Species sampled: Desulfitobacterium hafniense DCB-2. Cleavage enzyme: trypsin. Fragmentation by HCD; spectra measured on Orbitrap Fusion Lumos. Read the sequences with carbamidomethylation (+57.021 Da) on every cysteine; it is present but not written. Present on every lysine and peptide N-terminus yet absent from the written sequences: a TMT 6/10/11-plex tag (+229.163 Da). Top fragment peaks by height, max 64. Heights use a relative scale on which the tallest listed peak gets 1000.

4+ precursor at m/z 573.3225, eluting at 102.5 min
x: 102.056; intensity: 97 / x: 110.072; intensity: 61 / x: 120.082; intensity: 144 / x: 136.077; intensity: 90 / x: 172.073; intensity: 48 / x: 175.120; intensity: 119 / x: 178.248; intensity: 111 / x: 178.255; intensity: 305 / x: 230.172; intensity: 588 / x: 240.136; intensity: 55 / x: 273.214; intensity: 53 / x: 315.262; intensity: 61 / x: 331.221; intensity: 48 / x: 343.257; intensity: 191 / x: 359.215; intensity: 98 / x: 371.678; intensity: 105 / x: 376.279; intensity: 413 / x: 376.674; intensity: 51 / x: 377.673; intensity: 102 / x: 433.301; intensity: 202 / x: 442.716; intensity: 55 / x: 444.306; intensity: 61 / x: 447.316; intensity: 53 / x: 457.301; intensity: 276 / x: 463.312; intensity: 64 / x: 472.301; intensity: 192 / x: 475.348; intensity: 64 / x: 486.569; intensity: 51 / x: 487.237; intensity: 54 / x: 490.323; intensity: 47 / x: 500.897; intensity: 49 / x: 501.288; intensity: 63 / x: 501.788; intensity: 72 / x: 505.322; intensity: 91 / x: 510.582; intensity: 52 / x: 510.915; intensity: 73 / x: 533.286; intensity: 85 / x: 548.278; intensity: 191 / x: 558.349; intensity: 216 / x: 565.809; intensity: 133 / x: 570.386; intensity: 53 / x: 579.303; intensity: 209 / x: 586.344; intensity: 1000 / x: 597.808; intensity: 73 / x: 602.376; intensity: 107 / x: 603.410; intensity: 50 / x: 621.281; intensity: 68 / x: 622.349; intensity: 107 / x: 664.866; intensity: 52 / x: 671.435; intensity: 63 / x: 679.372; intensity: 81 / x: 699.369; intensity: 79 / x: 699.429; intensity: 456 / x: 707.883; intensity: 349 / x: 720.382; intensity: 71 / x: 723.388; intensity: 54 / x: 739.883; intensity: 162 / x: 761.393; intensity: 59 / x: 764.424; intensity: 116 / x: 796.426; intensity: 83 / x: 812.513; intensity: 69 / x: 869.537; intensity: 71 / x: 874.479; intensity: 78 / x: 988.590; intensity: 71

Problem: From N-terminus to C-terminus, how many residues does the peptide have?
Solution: 15 residues.

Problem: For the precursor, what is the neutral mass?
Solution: Computed: 2289.261 Da. Method: (m/z − 1.00728) × 4.

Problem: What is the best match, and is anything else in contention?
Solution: INELLGNLEQEEM[+15.9949]KR
Match confidence: very strong, 99%

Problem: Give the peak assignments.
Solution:
102.06 immonium E
175.12 y1
230.17 cleaved tag
315.26 a1
343.26 b1
457.30 b2
501.29 y6-CH4SO^2
501.79 y6-CH4SO^2+i
533.29 y6^2
558.35 a3
565.81 y7-CH4SO^2
586.34 b3
597.81 y7^2
671.44 a4
699.43 b4
707.88 y10-CH4SO^2
739.88 y10^2
764.42 y11-CH4SO^2
796.43 y11^2
812.51 b5
869.54 b6

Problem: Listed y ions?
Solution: y1, y6, y7, y10 and y11.

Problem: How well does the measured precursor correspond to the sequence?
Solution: We calculate m/z 573.3174, so the error is +8.9 ppm.